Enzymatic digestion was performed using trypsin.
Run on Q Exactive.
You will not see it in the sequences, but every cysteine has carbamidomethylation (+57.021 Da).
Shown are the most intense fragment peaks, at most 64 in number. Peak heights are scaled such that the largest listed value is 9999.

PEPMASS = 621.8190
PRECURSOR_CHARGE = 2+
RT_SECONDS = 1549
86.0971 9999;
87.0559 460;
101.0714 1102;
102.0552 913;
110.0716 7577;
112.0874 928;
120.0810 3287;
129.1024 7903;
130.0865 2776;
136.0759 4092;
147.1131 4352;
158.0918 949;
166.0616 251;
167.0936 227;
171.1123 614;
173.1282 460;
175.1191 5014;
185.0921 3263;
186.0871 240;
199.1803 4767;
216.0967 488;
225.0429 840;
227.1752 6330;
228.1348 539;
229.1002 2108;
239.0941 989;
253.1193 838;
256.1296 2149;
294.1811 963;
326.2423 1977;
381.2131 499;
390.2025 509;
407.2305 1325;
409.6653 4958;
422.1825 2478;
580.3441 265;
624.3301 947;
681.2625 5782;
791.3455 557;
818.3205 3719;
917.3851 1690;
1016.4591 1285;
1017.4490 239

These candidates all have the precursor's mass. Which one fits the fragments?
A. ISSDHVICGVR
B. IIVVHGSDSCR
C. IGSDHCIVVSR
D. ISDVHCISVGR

Result: B, IIVVHGSDSCR.

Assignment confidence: high
Peak labels: 86.0971 is immonium L/I, 110.0716 is immonium H, 112.0874 is immonium R-NH3, 158.0918 is y1-NH3, 175.1191 is y1, 199.1803 is a2, 227.1752 is b2, 326.2423 is b3, 409.6653 is y7++, 422.1825 is y3, 681.2625 is y6, 818.3205 is y7, 917.3851 is y8, 1016.4591 is y9